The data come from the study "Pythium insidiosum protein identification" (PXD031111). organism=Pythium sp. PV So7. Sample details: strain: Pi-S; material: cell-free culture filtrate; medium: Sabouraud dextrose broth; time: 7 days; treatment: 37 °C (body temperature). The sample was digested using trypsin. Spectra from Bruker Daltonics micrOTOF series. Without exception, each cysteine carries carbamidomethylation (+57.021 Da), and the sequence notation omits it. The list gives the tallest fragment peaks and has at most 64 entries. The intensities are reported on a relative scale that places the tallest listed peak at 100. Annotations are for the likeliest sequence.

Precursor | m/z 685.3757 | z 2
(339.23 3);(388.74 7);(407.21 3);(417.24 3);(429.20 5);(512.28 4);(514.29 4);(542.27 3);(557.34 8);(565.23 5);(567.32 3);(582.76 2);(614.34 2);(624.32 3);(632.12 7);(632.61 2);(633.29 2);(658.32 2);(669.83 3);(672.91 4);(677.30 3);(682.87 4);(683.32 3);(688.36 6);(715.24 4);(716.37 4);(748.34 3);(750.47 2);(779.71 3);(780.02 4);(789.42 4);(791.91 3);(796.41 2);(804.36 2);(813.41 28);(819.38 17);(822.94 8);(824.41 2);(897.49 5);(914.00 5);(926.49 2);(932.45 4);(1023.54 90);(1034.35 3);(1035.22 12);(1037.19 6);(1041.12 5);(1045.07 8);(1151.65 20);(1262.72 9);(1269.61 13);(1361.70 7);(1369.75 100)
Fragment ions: 417.24 y3 +ELR; 813.41 y7; 407.21 y7(2+); 926.49 y8 +L; 1023.54 y9 +P; 512.28 y9(2+); 1151.65 y10 +K; 557.34 b5; 567.32 y10-H2O(2+); 1369.75 prec
Shortlist:
* AFKPLPSPDELR - 0.90
Modifications: none
Calculated monoisotopic mass: 1368.7402 Da
Share of listed intensity explained: 56%
Backbone bonds with an ion: 5 of 11
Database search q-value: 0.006
Measured neutral mass: 1368.737 Da